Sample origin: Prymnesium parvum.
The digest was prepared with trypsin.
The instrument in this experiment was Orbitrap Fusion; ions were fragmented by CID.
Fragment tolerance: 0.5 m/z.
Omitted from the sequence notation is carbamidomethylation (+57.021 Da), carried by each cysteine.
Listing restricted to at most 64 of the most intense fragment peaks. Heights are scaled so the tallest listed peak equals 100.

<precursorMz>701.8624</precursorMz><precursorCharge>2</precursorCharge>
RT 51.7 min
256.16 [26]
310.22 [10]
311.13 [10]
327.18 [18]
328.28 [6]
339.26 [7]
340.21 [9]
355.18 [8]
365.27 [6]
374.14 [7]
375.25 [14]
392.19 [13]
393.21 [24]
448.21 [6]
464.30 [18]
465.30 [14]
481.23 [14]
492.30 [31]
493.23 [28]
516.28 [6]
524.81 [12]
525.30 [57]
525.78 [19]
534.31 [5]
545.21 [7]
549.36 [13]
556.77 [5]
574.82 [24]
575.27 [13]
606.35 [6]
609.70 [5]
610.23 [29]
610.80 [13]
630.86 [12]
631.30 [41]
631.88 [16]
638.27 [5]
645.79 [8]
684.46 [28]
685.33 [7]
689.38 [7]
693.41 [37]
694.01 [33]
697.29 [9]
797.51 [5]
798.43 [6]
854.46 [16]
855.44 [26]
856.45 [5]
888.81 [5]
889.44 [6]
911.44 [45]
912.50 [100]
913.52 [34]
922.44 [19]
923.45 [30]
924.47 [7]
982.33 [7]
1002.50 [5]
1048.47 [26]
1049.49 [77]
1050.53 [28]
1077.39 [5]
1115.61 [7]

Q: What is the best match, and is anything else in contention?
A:
#1 LAAVHGGTYMLNR	high, 99%

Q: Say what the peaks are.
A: b3 (256.16) | a4 (327.18) | b4 (355.18) | a5 (464.30) | b5 (492.30) | y4-NH3 (516.28) | y9(2+) (524.81) | b6 (549.36) | b7 (606.35) | b8-H2O (689.38) | y6 (797.51) | y7 (854.46) | y8 (911.44) | y9 (1048.47)